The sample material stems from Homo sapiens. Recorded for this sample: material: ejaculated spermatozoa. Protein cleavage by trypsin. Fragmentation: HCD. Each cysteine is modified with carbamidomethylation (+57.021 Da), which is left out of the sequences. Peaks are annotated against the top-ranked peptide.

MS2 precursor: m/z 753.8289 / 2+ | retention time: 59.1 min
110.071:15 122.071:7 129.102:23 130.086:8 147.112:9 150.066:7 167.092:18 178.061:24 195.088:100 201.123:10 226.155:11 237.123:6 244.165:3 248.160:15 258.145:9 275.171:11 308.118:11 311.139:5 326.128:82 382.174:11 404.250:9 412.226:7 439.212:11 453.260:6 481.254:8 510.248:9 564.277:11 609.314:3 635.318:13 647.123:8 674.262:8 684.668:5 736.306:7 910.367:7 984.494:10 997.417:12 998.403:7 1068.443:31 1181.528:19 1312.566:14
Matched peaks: 147.112 (y1 +K) | 248.160 (y2 +T) | 404.250 (y4 +GV) | 564.277 (y5 +C) | 635.318 (y6 +A) | 910.367 (y8 +CD) | 1068.443 (y10 +AS) | 1181.528 (y11 +I) | 1312.566 (y12 +M) | 195.088 (b2 +GH) | 326.128 (b3 +M) | 439.212 (b4 +I) | 510.248 (b5 +A) | 129.102 (y1-H2O) | 130.086 (y1-NH3) | 308.118 (b3-H2O) | 167.092 (a2) | 201.123 (internal VT) | 258.145 (internal GVT) | 110.071 (Imm-H)
Assignment: GHMIASCDACGVTK [0.99]
PTMs: only the fixed ones
Theoretical neutral mass: 1505.6425 Da
Precursor error: +0.5 ppm
Matched intensity: 72%
Cleavages seen: 10 of 13
Species: Homo sapiens